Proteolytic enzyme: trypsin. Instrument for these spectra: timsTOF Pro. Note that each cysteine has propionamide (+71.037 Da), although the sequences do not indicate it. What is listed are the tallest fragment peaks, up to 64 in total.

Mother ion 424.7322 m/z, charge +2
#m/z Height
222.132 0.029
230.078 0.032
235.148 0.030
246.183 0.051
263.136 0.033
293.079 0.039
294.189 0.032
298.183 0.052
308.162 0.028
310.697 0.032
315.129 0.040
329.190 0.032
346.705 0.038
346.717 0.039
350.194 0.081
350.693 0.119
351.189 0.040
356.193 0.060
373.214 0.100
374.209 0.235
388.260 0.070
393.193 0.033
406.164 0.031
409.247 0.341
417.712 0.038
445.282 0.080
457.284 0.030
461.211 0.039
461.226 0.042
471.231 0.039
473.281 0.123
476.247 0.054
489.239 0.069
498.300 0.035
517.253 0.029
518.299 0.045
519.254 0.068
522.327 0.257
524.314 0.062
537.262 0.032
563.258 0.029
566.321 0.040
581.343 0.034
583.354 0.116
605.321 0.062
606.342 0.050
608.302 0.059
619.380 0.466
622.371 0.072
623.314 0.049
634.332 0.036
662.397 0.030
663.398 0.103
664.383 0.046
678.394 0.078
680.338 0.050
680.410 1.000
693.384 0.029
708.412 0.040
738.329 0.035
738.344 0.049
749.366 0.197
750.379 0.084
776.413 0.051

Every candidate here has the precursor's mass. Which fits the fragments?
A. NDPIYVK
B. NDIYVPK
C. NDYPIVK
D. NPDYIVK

Answer: A
For the b and y ions, the match counts are 5 for A, 2 for B, 3 for C and 2 for D.

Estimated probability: 90%
Annotated peaks: 230.078 b2 | 246.183 y2 | 374.209 internal-PIY | 409.247 y3 | 473.281 internal-PIYV | 489.239 internal-DPIY | 522.327 y4 | 619.380 y5